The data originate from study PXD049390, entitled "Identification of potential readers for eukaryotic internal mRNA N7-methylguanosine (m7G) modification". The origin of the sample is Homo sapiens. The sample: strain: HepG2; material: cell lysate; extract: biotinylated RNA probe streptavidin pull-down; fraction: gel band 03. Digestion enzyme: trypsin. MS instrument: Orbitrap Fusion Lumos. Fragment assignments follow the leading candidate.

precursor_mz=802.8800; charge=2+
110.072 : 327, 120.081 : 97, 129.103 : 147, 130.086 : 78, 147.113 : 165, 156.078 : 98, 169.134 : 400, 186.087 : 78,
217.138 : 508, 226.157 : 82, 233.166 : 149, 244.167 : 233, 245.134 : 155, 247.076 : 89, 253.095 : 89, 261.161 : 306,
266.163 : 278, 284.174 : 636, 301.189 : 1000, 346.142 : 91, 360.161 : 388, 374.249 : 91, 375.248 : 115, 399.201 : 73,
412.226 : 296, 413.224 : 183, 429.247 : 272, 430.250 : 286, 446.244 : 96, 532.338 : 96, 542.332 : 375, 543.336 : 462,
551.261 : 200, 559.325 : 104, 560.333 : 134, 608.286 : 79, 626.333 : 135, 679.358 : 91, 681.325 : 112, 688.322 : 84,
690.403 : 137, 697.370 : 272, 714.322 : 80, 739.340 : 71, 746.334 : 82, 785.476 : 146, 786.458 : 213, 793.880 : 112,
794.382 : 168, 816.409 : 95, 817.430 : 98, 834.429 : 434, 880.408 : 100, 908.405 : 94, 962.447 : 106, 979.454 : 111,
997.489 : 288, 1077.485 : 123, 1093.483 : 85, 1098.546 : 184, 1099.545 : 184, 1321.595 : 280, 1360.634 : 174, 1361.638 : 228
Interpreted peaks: 147.113 y1 +K, 284.174 y2 +H, 399.201 y3 +D, 626.333 y5 +NI, 697.370 y6 +A, 834.429 y7 +H, 997.489 y8 +Y, 1098.546 y9 +T, 1360.634 y11 +DF, 746.334 y12^2 +M, 245.134 b2 +LM, 360.161 b3 +D, 608.286 b5 +FT, 908.405 b7 +YH, 979.454 b8 +A, 1093.483 b9 +N, 1321.595 b11 +ID, 129.103 y1-18, 130.086 y1-17, 266.163 y2-18, 679.358 y6-18, 816.409 y7-18, 217.138 a2, 880.408 a7, 793.880 precursor-18^2, 794.382 precursor-17^2, 186.087 internal AN, 247.076 internal MD, 253.095 internal DH, 110.072 immonium H, 120.081 immonium F, 1099.545 y9 iso1, 1361.638 y11 iso1
ID: LMDFTYHANIDHK (confidence 0.99)
PTMs: none | Molecular formula: C72H105N19O21S | Precursor mass error: +0.1 ppm | Matched intensity: 50% | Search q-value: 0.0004 | Protein: Zinc finger CCCH domain-containing protein 7A (ZC3H7A, Q8IWR0) | Residues: 457-469 | Organism: Homo sapiens | Observed mass: 1603.745 Da